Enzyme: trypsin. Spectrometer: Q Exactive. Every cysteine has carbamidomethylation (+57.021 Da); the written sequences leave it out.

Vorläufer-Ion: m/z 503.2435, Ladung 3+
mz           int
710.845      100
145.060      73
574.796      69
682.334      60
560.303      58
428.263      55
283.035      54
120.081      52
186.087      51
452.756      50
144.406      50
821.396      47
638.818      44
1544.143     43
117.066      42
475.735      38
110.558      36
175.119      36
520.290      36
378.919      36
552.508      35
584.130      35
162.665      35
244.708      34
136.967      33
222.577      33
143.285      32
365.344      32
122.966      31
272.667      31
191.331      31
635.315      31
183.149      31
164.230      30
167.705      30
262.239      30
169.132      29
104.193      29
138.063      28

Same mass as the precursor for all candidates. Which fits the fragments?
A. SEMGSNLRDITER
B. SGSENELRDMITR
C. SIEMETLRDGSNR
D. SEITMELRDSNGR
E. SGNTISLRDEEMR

Option B, SGSENELRDMITR. Tally of matched b and y ions: 2 for A, 8 for B, 2 for C, 2 for D and 5 for E.

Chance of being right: 99%
Assigned peaks: 117.066 (a2), 145.060 (b2), 175.119 (y1), 452.756 (y7^2), 520.290 (y4), 635.315 (y5), 638.818 (y10^2), 682.334 (y11^2), 710.845 (y12^2)